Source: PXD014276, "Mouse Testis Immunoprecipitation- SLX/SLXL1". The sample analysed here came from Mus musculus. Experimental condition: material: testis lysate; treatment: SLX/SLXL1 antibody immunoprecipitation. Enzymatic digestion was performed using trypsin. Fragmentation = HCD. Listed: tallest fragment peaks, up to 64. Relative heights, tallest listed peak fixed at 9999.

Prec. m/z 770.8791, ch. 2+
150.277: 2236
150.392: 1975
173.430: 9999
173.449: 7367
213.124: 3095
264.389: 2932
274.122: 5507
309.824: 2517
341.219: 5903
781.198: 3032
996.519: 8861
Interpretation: LC(cam)AEAPTPVC(cam)TPPK [0.60]
Observed mass: 1539.744 Da
Ions assigned: 274.122 [b2], 341.219 [y3], 996.519 [y9]